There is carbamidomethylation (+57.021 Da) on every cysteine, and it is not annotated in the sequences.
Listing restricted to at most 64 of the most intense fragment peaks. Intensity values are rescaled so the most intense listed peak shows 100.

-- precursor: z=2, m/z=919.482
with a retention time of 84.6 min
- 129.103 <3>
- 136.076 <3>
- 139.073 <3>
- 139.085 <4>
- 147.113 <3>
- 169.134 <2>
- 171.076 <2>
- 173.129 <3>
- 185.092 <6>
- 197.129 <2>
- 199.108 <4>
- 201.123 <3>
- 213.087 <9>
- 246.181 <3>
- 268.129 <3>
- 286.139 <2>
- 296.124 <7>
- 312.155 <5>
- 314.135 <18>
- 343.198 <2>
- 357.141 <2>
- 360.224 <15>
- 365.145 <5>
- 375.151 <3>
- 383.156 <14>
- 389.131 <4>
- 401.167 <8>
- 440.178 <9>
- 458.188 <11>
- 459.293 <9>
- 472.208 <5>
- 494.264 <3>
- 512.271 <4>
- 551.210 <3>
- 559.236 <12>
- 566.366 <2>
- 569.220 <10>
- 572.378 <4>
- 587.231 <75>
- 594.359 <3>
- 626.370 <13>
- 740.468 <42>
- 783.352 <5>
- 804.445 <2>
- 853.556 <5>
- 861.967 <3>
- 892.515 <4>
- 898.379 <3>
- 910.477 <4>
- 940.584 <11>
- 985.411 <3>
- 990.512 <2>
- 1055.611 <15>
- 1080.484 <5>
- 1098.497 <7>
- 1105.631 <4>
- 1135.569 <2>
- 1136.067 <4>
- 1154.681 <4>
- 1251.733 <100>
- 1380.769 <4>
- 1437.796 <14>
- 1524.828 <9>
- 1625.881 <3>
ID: DPTSGEPVDSLPALVNVK
P(correct): 0.99
Modifications: none
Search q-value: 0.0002
Organism: Pristionchus pacificus
Neutral mass: 1836.949 Da
Labelled peaks: 129.103 -> y1-H2O | 147.113 -> y1 | 169.134 -> int(PV-CO) | 173.129 -> int(SL-CO) | 185.092 -> a2 | 197.129 -> int(PV) | 199.108 -> int(PT) | 201.123 -> int(SL) | 213.087 -> b2 | 246.181 -> y2 | 286.139 -> a3 | 296.124 -> b3-H2O | 312.155 -> int(PVD) | 314.135 -> b3 | 343.198 -> y3-NH3 | 360.224 -> y3 | 375.151 -> int(TSGE) | 383.156 -> b4-H2O | 401.167 -> b4 | 440.178 -> b5-H2O | 458.188 -> b5 | 459.293 -> y4 | 472.208 -> int(PTSGE) | 512.271 -> int(PVDSL) | 559.236 -> a6 | 569.220 -> b6-H2O | 572.378 -> y5 | 587.231 -> b6 | 594.359 -> int(PALVNV) | 626.370 -> y12++ | 740.468 -> y7 | 783.352 -> b8 | 853.556 -> y8 | 861.967 -> y17++ | 898.379 -> b9 | 910.477 -> p-H2O++ | 940.584 -> y9 | 985.411 -> b10 | 1055.611 -> y10 | 1080.484 -> b11-H2O | 1098.497 -> b11 | 1154.681 -> y11 | 1251.733 -> y12 | 1380.769 -> y13 | 1437.796 -> y14 | 1524.828 -> y15 | 1625.881 -> y16

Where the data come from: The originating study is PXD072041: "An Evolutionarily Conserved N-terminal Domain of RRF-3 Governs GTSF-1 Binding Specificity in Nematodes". The study covers Caenorhabditis briggsae and Pristionchus pacificus. Experimental condition: material: whole animals (gravid adults); genotype: wild type; treatment: IgG control (rabbit IgG); time: adult; extract: immunoprecipitation. The proteins underwent trypsin digestion. Instrument: Q Exactive Plus; fragmentation: HCD.